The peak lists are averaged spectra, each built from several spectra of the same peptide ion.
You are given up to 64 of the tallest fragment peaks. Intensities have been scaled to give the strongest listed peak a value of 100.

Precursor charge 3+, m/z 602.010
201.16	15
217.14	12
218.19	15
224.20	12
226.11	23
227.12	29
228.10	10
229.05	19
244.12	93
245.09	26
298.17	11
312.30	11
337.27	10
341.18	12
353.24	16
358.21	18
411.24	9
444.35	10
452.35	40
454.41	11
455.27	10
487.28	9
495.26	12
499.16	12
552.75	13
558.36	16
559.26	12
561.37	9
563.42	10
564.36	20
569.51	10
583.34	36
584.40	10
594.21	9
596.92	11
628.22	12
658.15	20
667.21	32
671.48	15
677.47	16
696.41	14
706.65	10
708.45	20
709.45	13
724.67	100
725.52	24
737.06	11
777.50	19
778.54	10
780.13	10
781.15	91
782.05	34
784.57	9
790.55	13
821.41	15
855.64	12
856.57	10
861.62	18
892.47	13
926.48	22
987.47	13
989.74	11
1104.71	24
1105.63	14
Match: DQIDEVDKALLNLL(+6.02)AK - very high, 99%
Modified residues: a heavy SILAC label on L14
Share of listed intensity explained: 48%
Taxon: Escherichia coli
Order not fixed by the main ion series: D1-Q2, E5-V6, N12-L13, A15-K16
Peak annotations:
m/z 218.19: y2
m/z 337.27: y3
m/z 564.36: y5
m/z 677.47: y6
m/z 790.55: y7
m/z 861.62: y8
m/z 989.74: y9
m/z 495.26: y9++
m/z 1104.71: y10
m/z 667.21: y12++
m/z 724.67: y13++
m/z 781.15: y14++
m/z 244.12: b2
m/z 201.16: y2-NH3
m/z 226.11: b2-H2O
m/z 227.12: b2-NH3
m/z 583.34: b5-H2O
m/z 584.40: b5-H2O isotope
m/z 1105.63: y10 isotope

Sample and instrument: Sample source (organism): Escherichia coli. Ion dissociation was performed by HCD. Fragments were measured at unit resolution, so match them within 0.5 m/z.